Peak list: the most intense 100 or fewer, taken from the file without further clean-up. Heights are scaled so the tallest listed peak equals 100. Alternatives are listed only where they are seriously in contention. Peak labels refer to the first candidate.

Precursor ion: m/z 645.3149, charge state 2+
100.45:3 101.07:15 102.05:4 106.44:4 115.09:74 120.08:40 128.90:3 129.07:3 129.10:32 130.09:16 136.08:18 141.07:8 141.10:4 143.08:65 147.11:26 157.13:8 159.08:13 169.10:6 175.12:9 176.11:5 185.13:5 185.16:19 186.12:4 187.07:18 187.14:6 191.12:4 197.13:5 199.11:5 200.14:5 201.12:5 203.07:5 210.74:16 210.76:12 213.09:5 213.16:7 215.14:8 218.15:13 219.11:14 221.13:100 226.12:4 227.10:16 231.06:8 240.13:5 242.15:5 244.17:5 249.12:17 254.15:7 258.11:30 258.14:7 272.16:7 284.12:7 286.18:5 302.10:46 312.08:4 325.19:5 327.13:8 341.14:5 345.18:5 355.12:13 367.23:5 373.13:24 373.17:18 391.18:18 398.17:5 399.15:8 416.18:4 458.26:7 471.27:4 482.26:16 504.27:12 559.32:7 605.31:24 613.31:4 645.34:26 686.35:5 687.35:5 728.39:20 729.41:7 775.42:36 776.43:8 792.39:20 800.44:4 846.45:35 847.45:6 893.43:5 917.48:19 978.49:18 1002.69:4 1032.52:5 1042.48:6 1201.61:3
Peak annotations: 102.05: E immonium, 115.09: a2, 129.10: y1-H2O, 130.09: y1-NH3, 143.08: b2, 147.11: y1, 242.15: AGL internal, 258.11: b3, 258.14: y2-H2O, 302.10: ADD internal, 355.12: b4-H2O, 373.17: y3-H2O, 391.18: y3, 504.27: y4, 605.31: y5, 775.42: y7, 776.43: y7 13C, 846.45: y8, 847.45: y8 13C, 917.48: y9, 1032.52: y10
Potential peptides: {"AADDAAGLTIS[Formyl]EK": "fairly confident, 90%"}
Modifications: formylation on S11; Share of listed intensity explained: 41%; Backbone bonds with an ion: 9 of 12; Order not shown by the fragments: G7-L8, S11-E12

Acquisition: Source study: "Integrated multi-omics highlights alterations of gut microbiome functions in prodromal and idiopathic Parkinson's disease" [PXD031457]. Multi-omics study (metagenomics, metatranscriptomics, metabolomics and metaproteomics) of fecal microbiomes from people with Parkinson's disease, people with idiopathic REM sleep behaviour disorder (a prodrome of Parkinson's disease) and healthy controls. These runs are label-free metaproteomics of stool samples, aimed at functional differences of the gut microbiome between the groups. Sample conditions: organism: human gut metagenome; material: feces; clinical group: idiopathic REM sleep behaviour disorder. The proteins underwent trypsin digestion. Analysis was carried out on Q Exactive HF.